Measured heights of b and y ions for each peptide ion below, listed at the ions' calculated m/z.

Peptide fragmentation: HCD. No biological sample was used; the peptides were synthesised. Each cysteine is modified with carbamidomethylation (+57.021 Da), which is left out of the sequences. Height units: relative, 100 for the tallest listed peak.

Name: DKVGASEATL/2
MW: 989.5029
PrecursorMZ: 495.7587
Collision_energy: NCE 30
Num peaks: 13
132.102 100 y1
233.150 85 y2
244.129 27 b2
343.198 14 b3
379.688 5 b8 2+
400.219 7 b4
430.211 8 b9 2+
471.256 21 b5
558.288 7 b6
687.331 40 b7
747.388 7 y8
758.368 72 b8
859.416 40 b9

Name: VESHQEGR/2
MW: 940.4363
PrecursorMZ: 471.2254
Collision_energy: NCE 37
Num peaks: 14
175.119 41 y1
229.118 23 b2
232.140 43 y2
313.654 67 y5 2+
316.150 1 b3
357.170 49 y6 2+
361.183 30 y3
421.691 14 y7 2+
453.209 6 b4
489.242 95 y4
581.268 11 b5
626.300 32 y5
713.333 100 y6
842.375 30 y7

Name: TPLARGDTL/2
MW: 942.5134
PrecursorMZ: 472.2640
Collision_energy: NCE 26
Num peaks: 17
132.102 10 y1
199.108 12 b2
233.150 6 y2
312.192 5 b3
356.193 7 b7 2+
373.214 6 y7 2+
383.229 1 b4
406.717 9 b8 2+
421.740 100 y8 2+
539.330 2 b5
561.299 4 y5
596.352 4 b6
632.336 27 y6
711.378 8 b7
745.420 47 y7
812.426 8 b8
842.473 13 y8